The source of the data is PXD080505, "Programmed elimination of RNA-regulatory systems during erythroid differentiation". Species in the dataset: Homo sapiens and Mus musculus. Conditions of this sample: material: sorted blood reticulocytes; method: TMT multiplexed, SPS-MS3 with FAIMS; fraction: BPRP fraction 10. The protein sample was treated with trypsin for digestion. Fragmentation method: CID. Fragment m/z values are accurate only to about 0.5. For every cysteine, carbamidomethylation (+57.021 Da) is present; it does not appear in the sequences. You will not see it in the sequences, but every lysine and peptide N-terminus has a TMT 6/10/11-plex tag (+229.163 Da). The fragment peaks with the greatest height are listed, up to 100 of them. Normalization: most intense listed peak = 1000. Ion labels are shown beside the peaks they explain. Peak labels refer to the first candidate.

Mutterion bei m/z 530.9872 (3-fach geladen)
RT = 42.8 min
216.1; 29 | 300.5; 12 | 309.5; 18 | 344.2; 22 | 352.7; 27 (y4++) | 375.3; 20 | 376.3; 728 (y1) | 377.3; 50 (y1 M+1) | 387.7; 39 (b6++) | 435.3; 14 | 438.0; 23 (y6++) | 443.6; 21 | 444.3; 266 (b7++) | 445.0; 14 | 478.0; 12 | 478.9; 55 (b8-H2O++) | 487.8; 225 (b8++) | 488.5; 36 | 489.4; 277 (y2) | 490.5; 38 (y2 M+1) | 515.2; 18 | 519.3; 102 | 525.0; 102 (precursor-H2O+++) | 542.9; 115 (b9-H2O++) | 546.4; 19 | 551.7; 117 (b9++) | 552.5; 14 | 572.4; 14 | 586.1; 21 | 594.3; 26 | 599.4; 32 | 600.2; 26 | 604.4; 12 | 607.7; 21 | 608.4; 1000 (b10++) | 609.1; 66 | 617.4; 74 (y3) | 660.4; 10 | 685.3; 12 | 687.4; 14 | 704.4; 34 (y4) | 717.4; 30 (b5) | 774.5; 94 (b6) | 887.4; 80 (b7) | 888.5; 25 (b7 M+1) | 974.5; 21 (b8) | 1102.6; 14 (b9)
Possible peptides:
- DASTLGLSQIK 99%
Formula: C64[13C]8H125N15[15N]2O22
Precursor mass error: +0.2 ppm
Matched intensity: 85%
Bond coverage: 6 of 10
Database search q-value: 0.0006